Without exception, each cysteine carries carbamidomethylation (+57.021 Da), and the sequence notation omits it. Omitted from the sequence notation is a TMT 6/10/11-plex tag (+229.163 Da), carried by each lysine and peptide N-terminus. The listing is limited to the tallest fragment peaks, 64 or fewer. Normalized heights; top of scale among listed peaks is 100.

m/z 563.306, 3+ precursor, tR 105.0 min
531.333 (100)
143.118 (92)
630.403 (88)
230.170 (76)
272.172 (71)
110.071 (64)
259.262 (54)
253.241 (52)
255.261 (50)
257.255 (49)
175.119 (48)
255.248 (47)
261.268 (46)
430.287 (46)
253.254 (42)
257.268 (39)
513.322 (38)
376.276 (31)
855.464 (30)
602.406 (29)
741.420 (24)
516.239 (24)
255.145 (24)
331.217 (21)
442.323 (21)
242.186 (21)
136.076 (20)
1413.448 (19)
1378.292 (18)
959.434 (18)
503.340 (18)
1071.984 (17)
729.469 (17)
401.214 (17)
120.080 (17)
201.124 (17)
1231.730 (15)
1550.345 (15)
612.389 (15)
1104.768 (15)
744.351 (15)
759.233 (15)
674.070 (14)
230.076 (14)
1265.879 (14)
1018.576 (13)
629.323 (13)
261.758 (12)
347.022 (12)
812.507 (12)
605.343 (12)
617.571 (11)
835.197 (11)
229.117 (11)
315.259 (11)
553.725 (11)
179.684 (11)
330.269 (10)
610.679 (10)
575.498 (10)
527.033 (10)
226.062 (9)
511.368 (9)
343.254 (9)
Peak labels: 175.119 y1, 272.172 y2, 401.214 y3, 516.239 y4, 629.323 y5, 744.351 y6, 959.434 y8, 331.217 b1, 430.287 b2, 531.333 b3, 630.403 b4, 729.469 b5, 255.145 y2-NH3, 513.322 b3-H2O, 612.389 b4-H2O, 812.507 b6-H2O, 503.340 a3, 602.406 a4, 230.170 whole tag
Putative peptide: TVTVVTNDLDEPR (confidence 0.99)
Backbone bonds with an ion: 11 of 12
Precursor neutral mass: 1686.896 Da
Order not fixed by the main ion series: T6-N7

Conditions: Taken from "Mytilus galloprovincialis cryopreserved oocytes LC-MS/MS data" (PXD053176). The analysed material came from Mytilus galloprovincialis. Sample conditions: material: oocytes; multiplexed conditions: seawater control, DMSO 1.5 M, ethylene glycol 1.5 M, each cryoprotectant with flash freezing or monitored slow freezing; fraction: 3. Protease for the digest: trypsin. For these measurements the instrument was LTQ Orbitrap Elite.